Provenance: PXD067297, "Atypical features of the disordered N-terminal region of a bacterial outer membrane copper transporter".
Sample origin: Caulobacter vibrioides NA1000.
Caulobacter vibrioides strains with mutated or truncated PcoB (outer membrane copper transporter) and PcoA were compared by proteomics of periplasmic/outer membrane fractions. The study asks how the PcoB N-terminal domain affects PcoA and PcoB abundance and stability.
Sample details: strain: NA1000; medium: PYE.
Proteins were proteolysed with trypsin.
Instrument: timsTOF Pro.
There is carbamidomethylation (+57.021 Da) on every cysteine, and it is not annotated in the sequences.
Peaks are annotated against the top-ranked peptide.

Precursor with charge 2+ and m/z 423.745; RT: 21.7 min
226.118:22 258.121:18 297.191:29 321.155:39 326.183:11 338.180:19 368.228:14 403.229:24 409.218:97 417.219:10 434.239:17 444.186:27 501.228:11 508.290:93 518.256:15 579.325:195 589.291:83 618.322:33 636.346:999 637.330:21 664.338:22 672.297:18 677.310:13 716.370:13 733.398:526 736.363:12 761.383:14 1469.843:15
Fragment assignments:
| m/z | ion |
|---|---|
| 338.18 | y2 |
| 409.22 | y3 |
| 508.29 | y4 |
| 579.33 | y5 |
| 636.35 | y6 |
| 733.40 | y7 |
| 321.16 | y2-NH3 |
| 716.37 | y7-NH3 |
| 226.12 | internal PGA |
Top hit: LPGAVAYR [99%]
PTMs: none
Formula: C39H63N11O10
Calculated mass: 845.4759 Da
Cleavages seen: 6 of 7
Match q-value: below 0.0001
Protein match: Zn-dependent hydrolase, glyoxalase II family (CCNA_00483, A0A0H3C6Y7)
Precursor neutral mass: 845.475 Da
Order taken from the database: Y7-R8